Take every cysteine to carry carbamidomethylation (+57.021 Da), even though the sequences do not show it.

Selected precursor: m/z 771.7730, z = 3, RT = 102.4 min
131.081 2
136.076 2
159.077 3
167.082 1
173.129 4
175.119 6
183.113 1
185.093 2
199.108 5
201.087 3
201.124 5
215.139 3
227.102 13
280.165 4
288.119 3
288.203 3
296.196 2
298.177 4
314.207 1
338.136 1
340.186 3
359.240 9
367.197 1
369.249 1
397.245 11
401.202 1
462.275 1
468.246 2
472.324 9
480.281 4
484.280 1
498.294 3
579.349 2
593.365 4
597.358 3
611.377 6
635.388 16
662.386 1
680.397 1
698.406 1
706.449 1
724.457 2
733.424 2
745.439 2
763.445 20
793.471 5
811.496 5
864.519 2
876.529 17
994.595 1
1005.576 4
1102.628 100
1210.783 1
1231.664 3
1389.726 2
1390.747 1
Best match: LSPSLVTLLSAEPEIQYIALR - firm
Modified residues: none
Molecular formula: C106H177N25O32
Calculated mass: 2312.2991 Da
Mass error: -0.9 ppm
Intensity explained: 93%
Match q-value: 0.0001
Precursor neutral mass: 2312.297 Da
Order not shown by the fragments: L1-S2, S4-L5, S10-A11
Annotation:
131.081 2 internal SA-28
136.076 2 immonium Y
159.077 3 internal SA
167.082 1 internal SP-18
173.129 4 a2
175.119 6 y1
183.113 1 b2-18
185.093 2 internal SP
199.108 5 internal EP-28
201.087 3 internal AE
201.124 5 b2
215.139 3 internal TL
227.102 13 internal EP
280.165 4 b3-18
288.119 3 internal SAE
288.203 3 y2
296.196 2 internal LVT-18
298.177 4 b3
314.207 1 internal LVT
338.136 1 ?
340.186 3 internal PEI
359.240 9 y3
367.197 1 b4-18
369.249 1 ?
397.245 11 internal PSLV
401.202 1 internal LSAE
462.275 1 ?
468.246 2 internal PEIQ
472.324 9 y4
480.281 4 b5-18
484.280 1 ?
498.294 3 b5
579.349 2 b6-18
593.365 4 ?
597.358 3 b6
611.377 6 internal PSLVTL
635.388 16 y5
662.386 1 ?
680.397 1 b7-18
698.406 1 b7
706.449 1 ?
724.457 2 ?
733.424 2 ?
745.439 2 ?
763.445 20 y6
793.471 5 b8-18
811.496 5 b8
864.519 2 ?
876.529 17 y7
994.595 1 ?
1005.576 4 y8
1102.628 100 y9
1210.783 1 ?
1231.664 3 y10
1389.726 2 y12
1390.747 1 ?

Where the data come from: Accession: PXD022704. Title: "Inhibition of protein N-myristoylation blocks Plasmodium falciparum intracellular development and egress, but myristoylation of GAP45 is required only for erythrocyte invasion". organism=Plasmodium falciparum 3D7. Experimental condition: strain: 3D7; material: schizont-stage parasites (saponin-lysed infected erythrocytes); treatment: vehicle (DMSO); time: 11 hours labelling, 34 to 45 hours post-invasion; medium: RPMI 1640 with Albumax II; extract: YnMyr-labelled proteins, neutravidin enriched. The digestion used trypsin. The instrument was Q Exactive.